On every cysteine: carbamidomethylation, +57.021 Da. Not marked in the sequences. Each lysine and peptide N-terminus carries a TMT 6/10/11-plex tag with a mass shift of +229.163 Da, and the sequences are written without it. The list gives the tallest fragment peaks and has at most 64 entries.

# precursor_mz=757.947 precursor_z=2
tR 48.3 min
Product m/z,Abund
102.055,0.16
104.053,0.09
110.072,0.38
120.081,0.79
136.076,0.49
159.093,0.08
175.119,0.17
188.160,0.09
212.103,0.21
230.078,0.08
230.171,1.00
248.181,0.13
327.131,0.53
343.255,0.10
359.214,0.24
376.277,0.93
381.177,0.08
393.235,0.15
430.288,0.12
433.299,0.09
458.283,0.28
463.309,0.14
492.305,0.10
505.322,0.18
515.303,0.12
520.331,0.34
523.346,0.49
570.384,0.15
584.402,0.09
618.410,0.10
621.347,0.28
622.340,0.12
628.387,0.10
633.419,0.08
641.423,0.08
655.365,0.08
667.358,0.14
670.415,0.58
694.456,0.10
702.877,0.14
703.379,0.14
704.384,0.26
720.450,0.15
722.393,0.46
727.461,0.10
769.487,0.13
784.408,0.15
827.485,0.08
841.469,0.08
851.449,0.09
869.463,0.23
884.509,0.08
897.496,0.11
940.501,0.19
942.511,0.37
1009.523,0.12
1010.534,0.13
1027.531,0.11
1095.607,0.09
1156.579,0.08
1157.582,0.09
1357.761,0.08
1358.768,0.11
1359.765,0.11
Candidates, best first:
- YVYELLEK [99%]
Share of listed intensity explained: 26% | Bond coverage: 7 of 7 | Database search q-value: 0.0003 | From protein: Cotranscriptional regulator ARB2A (ARB2A, Q8WUF8) | Location: 108-115 | Stretches of unproven order: none
Identified fragments: y1 376.277, y2 505.322, y3 618.410, b1 393.235, b2 492.305, b3 655.365, b4 784.408, b5 897.496, imm E 102.055, imm Y 136.076, intact tag 230.171

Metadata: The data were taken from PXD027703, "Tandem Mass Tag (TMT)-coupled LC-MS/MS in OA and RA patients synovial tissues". The sample was sourced from Homo sapiens. Sample details: run type: fraction series; material: synovial tissue; mixed groups: rheumatoid arthritis pools and osteoarthritis pools; extract: high pH reversed-phase peptide fraction. Digestion: trypsin. MS instrument: Q Exactive | fragmentation: HCD.